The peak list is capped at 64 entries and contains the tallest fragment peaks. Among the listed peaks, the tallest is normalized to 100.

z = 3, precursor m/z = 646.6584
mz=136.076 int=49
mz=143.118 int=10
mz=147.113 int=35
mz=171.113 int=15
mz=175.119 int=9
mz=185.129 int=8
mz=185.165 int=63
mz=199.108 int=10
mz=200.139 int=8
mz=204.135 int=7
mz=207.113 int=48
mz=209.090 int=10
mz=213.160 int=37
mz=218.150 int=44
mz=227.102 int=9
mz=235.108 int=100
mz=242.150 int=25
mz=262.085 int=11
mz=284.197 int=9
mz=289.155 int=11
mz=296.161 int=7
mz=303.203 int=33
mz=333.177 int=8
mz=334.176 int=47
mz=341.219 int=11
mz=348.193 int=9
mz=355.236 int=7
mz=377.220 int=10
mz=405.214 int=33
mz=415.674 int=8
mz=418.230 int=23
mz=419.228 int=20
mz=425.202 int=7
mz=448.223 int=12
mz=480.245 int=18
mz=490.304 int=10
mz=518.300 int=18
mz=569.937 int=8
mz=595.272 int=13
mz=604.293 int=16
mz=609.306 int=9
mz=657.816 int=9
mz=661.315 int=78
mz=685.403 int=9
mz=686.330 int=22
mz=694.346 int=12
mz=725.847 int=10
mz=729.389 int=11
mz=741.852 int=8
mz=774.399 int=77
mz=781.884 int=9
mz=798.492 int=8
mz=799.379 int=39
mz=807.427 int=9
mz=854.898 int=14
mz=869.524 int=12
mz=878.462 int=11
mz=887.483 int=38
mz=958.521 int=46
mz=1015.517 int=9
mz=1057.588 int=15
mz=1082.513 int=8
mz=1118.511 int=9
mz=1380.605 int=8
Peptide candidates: {"VLQPEGPSDHAIVDFN[Deamidated]AK": "99%"}
Mods: deamidation on N16 | Matched intensity: 29% | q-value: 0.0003 | Organism: Myxococcus xanthus | Precursor neutral mass: 1936.953 Da | Order not shown by the fragments: V1-L2, P4-E5, P7-D9
Labelled peaks: {"y1": 147.113, "y2": 218.150, "y3": 333.177, "y4": 480.245, "y5": 595.272, "y6": 694.346, "y7": 807.427, "y8": 878.462, "y9": 1015.517, "y12^2": 657.816, "y13^2": 686.330, "y15^2": 799.379, "b2": 213.160, "b3": 341.219, "y2-18": 200.139, "y14-18^2": 741.852, "y16-17^2": 854.898, "a2": 185.165, "int. AIV": 284.197}

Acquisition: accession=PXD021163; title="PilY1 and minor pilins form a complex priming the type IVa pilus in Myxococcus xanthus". Sample organism: Myxococcus xanthus DK 1622. Experimental condition: strain: DK1622 derivative. The protein sample was treated with trypsin for digestion. Run on Q Exactive.